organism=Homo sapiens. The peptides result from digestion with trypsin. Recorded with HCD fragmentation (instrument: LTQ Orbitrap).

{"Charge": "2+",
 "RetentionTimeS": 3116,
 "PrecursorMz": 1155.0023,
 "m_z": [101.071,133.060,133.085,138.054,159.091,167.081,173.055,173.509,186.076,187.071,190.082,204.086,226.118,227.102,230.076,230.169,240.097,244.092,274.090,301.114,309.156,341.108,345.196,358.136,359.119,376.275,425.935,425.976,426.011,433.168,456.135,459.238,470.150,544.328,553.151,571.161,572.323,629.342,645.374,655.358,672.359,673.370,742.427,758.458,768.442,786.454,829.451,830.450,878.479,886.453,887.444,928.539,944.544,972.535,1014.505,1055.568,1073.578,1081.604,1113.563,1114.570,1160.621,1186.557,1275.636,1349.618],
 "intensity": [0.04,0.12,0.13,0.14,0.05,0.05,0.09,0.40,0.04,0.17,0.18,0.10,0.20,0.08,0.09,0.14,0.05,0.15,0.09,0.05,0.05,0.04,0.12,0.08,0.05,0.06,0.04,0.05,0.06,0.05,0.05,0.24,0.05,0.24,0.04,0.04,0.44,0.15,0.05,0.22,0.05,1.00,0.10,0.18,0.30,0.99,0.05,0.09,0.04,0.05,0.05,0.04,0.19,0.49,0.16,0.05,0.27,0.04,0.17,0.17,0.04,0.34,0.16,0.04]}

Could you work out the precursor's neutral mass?
Multiplying (m/z − 1.00728) by 2 gives a neutral mass of 2307.990 Da.

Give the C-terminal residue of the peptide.
Asparagine, N.

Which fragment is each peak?
| m/z | ion |
|---|---|
| 133.060 | y1 |
| 190.082 | y2 |
| 433.168 | y5 |
| 345.196 | b1 |
| 459.238 | b2 |
| 572.323 | b3 |
| 673.370 | b4 |
| 786.454 | b5 |
| 972.535 | b6 |
| 1073.578 | b7 |
| 1160.621 | b8 |
| 1275.636 | b9 |
| 173.055 | y2-NH3 |
| 301.114 | y3-H2O |
| 358.136 | y4-H2O |
| 359.119 | y4-NH3 |
| 655.358 | b4-H2O |
| 768.442 | b5-H2O |
| 1055.568 | b7-H2O |
| 544.328 | a3 |
| 645.374 | a4 |
| 758.458 | a5 |
| 944.544 | a6 |
| 187.071 | int GE |
| 230.076 | int DGG |
| 244.092 | int DQ |
| 101.071 | Imm-Q |
| 159.091 | Imm-W |
| 230.169 | tag ion |

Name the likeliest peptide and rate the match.
[TMT6plex]-DNLTLWTSDQQDDDGGEGN
Confidence in the match: 99%
Competing matches: none

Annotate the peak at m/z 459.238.
The ion b2 gives the peak at m/z 459.238; it corresponds to the first 2 residues (DN), charge 1+.

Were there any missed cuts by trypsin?
None present.

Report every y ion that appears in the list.
y1, y2 and y5.

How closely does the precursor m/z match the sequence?
With a calculated m/z of 1155.0038, the error comes to -1.3 ppm.